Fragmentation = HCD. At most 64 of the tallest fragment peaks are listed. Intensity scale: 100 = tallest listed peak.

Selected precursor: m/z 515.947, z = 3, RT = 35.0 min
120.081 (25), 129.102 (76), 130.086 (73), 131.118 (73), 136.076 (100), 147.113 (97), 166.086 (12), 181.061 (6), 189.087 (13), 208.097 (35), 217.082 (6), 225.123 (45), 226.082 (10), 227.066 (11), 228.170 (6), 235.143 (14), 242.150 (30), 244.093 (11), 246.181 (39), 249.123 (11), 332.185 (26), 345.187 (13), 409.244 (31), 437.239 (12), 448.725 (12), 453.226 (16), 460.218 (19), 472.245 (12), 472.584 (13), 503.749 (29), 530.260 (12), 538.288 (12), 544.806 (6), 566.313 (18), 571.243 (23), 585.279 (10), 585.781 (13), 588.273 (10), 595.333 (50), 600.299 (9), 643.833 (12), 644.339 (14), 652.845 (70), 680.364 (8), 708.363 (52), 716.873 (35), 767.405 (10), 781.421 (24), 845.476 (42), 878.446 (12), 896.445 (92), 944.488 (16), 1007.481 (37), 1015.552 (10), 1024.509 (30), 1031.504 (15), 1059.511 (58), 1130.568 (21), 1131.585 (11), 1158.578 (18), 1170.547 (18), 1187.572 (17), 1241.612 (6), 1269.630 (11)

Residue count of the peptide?
The peptide is 13 residues long.

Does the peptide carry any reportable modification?
None.

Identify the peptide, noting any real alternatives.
{"IQDTSRPPLEYVK": "99%"}

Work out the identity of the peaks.
129.102 → y1-H2O
130.086 → y1-NH3
136.076 → imm Y
147.113 → y1
189.087 → internal TS
217.082 → internal DT
225.123 → b2-NH3
228.170 → y2-H2O
242.150 → b2
244.093 → internal QD
246.181 → y2
345.187 → internal TSR
409.244 → y3
437.239 → internal PPLE
460.218 → internal DTSR
538.288 → y4
544.806 → y9²⁺
595.333 → y10²⁺
600.299 → internal PPLEY
643.833 → y11-H2O²⁺
644.339 → y11-H2O²⁺ 13C
652.845 → y11²⁺
708.363 → y12-NH3²⁺
716.873 → y12²⁺
845.476 → y7

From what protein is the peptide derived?
Sulfotransferase 1A1 (SULT1A1, P50225), residues 4 to 16; it is shared, with other genes numbering 2.

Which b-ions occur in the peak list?
b2.

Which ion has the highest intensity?
Assignment for m/z 136.076: imm Y, i.e. the immonium ion of tyrosine.